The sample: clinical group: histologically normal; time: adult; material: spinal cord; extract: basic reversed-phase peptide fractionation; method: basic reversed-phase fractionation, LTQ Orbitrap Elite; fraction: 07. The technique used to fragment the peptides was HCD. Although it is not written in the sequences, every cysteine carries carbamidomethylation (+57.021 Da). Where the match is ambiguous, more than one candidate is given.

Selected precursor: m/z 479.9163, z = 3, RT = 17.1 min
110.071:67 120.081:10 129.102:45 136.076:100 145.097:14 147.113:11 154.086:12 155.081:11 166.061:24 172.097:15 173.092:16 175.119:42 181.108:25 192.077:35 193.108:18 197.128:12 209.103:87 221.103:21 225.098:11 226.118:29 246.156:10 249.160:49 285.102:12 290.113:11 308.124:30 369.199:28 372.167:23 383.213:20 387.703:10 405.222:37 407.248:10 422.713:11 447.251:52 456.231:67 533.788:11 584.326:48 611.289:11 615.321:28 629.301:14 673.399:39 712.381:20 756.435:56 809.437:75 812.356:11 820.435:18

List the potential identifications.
{"AHYGSLPQKSHGR": "99%"}

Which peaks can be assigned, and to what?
{"110.071": "H immonium", "136.076": "Y immonium", "175.119": "y1", "181.108": "a2", "209.103": "b2", "225.098": "int SH", "226.118": "int PQ", "290.113": "int YGS-H2O", "308.124": "int YGS", "369.199": "y3", "372.167": "b3", "405.222": "y7^2+", "456.231": "y4", "533.788": "y10^2+", "584.326": "y5", "611.289": "b6-H2O", "615.321": "y11^2+", "629.301": "b6", "712.381": "y6", "809.437": "y7"}

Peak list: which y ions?
y1, y3, y4, y5, y6, y7, y10 and y11.

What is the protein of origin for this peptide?
Myelin basic protein (MBP, P02686), residues 201 to 213.

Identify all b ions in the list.
b2, b3 and b6.